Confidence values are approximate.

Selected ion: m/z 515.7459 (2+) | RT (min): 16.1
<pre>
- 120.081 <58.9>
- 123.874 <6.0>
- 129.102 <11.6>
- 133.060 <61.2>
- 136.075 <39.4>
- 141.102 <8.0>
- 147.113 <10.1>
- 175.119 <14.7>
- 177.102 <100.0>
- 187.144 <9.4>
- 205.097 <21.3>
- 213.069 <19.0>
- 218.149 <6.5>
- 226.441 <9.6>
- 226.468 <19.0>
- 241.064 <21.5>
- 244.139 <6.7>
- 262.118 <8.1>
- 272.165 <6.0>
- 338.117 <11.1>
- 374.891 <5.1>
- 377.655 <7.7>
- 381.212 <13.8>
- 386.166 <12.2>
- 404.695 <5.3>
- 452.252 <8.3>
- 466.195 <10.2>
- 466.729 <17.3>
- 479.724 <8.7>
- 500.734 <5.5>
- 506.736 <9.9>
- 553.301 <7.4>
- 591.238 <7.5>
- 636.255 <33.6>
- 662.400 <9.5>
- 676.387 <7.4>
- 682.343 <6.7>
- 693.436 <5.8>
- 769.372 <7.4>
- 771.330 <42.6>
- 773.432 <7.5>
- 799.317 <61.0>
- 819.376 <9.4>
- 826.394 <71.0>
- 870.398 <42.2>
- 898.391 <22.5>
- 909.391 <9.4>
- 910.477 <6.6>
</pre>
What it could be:
1) GFGSETAYAK (confident, 99%)
Chemical formula: C46H67N11O16
Precursor mass error: +0.5 ppm
Intensity explained: 42%
Bonds covered: 8 of 9
Order not shown by the fragments: G1-F2
Marked peaks: y1+ (147.113); y2+ (218.149); y3+ (381.212); y4+ (452.252); y5+ (553.301); y6+ (682.343); y7+ (769.372); y8+ (826.394); b2+ (205.097); b3+ (262.118); y1-H2O+ (129.102); y8-H2O++ (404.695); a2+ (177.102); parent-H2O++ (506.736); imm(F) (120.081); imm(Y) (136.075)

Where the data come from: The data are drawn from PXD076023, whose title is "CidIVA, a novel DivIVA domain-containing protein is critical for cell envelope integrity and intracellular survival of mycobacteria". Recorded for this sample: organism: Mycobacterium smegmatis; material: cell lysate immunoprecipitate; treatment: anti-FLAG pull-down; time: 12 h growth. Digestion protease: trypsin. Instrument: orbitrap, HCD.